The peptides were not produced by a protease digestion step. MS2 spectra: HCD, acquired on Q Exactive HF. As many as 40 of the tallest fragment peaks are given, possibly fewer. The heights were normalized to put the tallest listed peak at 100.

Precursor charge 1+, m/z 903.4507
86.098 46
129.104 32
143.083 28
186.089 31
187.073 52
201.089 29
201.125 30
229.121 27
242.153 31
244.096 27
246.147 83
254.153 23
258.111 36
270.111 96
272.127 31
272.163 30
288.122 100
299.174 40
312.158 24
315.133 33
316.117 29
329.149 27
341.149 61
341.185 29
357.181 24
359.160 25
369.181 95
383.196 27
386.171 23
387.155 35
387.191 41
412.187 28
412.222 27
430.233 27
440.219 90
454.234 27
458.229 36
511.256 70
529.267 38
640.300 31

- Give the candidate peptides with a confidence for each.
    GETVAAENL: 99%

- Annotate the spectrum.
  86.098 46 L/I immonium
129.104 32 unassigned
143.083 28 AA internal
186.089 31 unassigned
187.073 52 b2
201.089 29 AE internal
201.125 30 TV internal
229.121 27 unassigned
242.153 31 VAA internal
244.096 27 EN internal
246.147 83 y2
254.153 23 TVA-H2O internal
258.111 36 unassigned
270.111 96 unassigned
272.127 31 AAE internal
272.163 30 TVA internal
288.122 100 b3
299.174 40 unassigned
312.158 24 unassigned
315.133 33 AEN internal
316.117 29 unassigned
329.149 27 unassigned
341.149 61 unassigned
341.185 29 unassigned
357.181 24 y3-H2O
359.160 25 unassigned
369.181 95 b4-H2O
383.196 27 unassigned
386.171 23 AAEN internal
387.155 35 unassigned
387.191 41 b4
412.187 28 unassigned
412.222 27 unassigned
430.233 27 a5
440.219 90 b5-H2O
454.234 27 unassigned
458.229 36 b5
511.256 70 b6-H2O
529.267 38 b6
640.300 31 b7-H2O

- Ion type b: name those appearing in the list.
  b2, b3, b4, b5 and b6.